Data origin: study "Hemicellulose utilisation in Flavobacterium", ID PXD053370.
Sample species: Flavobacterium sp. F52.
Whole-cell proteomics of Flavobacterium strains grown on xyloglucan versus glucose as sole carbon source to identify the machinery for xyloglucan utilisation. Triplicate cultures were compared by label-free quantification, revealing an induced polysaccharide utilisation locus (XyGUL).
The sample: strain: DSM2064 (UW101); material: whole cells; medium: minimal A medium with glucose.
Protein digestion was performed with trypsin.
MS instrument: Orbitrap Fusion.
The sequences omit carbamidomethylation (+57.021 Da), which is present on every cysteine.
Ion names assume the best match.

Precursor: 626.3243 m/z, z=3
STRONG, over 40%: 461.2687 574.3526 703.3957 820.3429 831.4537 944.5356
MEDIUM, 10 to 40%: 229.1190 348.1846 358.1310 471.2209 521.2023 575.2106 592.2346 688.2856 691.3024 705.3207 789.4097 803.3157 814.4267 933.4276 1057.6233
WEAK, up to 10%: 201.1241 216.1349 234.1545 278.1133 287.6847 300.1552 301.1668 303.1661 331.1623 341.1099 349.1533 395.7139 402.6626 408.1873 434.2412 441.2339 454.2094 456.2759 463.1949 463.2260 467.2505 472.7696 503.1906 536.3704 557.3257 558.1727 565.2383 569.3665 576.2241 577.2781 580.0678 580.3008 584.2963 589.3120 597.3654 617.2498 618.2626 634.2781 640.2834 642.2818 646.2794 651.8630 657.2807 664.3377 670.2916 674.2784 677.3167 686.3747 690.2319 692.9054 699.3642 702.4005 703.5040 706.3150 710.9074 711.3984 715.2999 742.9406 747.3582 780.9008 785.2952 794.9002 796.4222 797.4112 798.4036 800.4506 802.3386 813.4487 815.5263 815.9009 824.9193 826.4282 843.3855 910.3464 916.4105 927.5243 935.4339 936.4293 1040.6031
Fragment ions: y3 +NSK (348.1846), y4 +L (461.2687), y5 +L (574.3526), y5(2+) (287.6847), y6 +E (703.3957), y7 +Q (831.4537), y8 +L (944.5356), y8(2+) (472.7696), y9 +I (1057.6233), y13(2+) (789.4097), y14(2+) +A (824.9193), b2 +DI (229.1190), b3 +A (300.1552), b6 +YNN (691.3024), b7 +E (820.3429), b8 +I (933.4276), y2-H2O (216.1349), y3-NH3 (331.1623), y5-NH3 (557.3257), y6-NH3 (686.3747), y7-H2O (813.4487), y7-NH3 (814.4267), y8-NH3 (927.5243), y9-NH3 (1040.6031), y12-NH3(2+) (699.3642), y13-NH3(2+) (780.9008), b6-NH3 (674.2784), b7-H2O (802.3386), b7-NH3 (803.3157), b8-NH3 (916.4105), a2 (201.1241), internal YN (278.1133), internal AYNN (463.1949), internal NNEI (471.2209)
Candidate: DIAYNNEILQELLNSK [99%]
Modified residues: none; Elemental formula: C82H133N21O29; Monoisotopic mass: 1875.9578 Da; Precursor error: -3.6 ppm; Intensity explained: 62%; Cleavages seen: 10 of 15; Observed mass: 1875.951 Da; Order not fixed by the main ion series: D1-I2, Y4-N6, N14-K16